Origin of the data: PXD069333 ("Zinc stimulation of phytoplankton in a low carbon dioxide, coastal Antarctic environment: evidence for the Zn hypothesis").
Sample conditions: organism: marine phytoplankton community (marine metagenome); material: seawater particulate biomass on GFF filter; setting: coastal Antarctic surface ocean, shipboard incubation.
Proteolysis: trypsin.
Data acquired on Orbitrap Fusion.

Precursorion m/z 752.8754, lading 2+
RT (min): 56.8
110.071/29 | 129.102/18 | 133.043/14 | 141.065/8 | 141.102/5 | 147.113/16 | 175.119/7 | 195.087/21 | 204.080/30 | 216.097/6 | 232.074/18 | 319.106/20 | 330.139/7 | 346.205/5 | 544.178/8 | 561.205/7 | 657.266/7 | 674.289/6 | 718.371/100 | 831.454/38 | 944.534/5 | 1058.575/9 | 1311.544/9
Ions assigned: 147.11 is y1, 346.21 is y4, 718.37 is y8, 831.45 is y9, 944.53 is y10, 1058.58 is y11, 232.07 is b2, 319.11 is b3, 561.21 is b5, 674.29 is b6, 129.10 is y1-18, 544.18 is b5-17, 657.27 is b6-17, 133.04 is a1, 204.08 is a2, 216.10 is int SQ, 330.14 is int SQN
Proposed peptide: C[+57.0215]ASQNIIPSSTGAAK (confidence 99%)
Calculated monoisotopic mass: 1503.7351 Da | Error: +0.7 ppm | Intensity explained: 80% | Bond coverage: 8 of 14 | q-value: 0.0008 | Residues whose order the peaks leave open: C1-A2, P8-T11, G12-A14